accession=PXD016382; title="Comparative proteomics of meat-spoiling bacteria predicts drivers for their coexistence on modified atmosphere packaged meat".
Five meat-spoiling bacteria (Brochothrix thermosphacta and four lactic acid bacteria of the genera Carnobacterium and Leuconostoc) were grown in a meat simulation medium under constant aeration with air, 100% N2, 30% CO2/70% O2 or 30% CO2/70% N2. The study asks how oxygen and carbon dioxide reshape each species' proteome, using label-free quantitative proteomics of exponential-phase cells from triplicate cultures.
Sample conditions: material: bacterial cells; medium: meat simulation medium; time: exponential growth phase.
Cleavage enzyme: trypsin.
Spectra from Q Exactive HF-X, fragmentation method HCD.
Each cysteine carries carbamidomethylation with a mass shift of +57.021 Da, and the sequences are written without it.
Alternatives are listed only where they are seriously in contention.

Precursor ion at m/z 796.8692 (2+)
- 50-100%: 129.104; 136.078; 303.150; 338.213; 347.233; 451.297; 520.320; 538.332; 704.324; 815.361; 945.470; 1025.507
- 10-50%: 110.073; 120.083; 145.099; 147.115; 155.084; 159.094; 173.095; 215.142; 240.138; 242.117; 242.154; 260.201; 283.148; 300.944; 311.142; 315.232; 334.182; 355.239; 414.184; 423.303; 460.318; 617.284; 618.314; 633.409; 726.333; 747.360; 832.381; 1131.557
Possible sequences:
1. ATSSDWLQSWQHF 99%
PTMs: none | Theoretical neutral mass: 1591.7056 Da | Precursor mass error: +11.5 ppm | Matched intensity: 37% | Bonds covered: 7 of 12 | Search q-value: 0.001 | Protein: 2-succinyl-5-enolpyruvyl-6-hydroxy-3-cyclohexene-1-carboxylate synthase (menD, A0A7Z8CZF7) | Protein positions: 352-364 | Species: Carnobacterium divergens | Neutral mass: 1591.724 Da | Order not shown by the fragments: A1-T2, S3-D5, W10-Q11, H12-F13
Fragment matches: {"immonium H": 110.073, "immonium F": 120.083, "a2": 145.099, "b2-H2O": 155.084, "immonium W": 159.094, "b2": 173.095, "b3-H2O": 242.117, "y2": 303.150, "y3-NH3": 414.184, "y4": 617.284, "y5": 704.324, "y6-NH3": 815.361, "y6": 832.381, "y7": 945.470, "y8": 1131.557}